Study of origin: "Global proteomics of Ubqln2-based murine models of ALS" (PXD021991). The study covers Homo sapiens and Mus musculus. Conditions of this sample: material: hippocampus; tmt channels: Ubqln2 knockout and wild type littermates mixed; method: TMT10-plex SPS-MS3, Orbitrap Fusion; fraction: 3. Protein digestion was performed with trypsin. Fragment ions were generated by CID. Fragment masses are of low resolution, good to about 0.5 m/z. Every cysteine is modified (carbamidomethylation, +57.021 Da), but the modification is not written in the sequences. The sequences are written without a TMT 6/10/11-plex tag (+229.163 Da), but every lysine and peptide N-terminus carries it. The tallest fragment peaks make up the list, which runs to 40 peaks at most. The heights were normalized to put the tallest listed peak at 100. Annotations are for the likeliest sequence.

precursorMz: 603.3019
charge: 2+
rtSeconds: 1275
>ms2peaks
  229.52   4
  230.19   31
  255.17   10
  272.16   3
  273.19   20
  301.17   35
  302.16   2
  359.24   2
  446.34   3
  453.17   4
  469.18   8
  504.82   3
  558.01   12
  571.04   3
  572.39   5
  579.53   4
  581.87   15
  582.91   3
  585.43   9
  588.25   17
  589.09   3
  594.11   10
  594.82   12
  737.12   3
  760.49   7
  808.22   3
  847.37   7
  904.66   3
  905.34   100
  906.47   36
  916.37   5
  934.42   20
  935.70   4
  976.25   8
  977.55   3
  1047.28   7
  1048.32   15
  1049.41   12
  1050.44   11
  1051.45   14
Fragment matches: 255.17 (y2-NH3); 272.16 (y2); 273.19 (a1); 301.17 (b1); 359.24 (y3); 446.34 (y4); 453.17 (y8^2); 469.18 (b3); 572.39 (a4); 588.25 (y5-H2O); 589.09 (y5-H2O 13C); 594.11 (precursor-H2O^2); 760.49 (b5); 808.22 (y7); 847.37 (b6); 905.34 (y8); 906.47 (y8 13C); 916.37 (b7-H2O); 934.42 (b7)
Assignment: APAMCSSPR
Estimated confidence: secure
Modifications: only the fixed ones
Chemical formula: C46[13C]4H85N14[15N]O15S2
Share of listed intensity explained: 63%
Precursor neutral mass: 1204.589 Da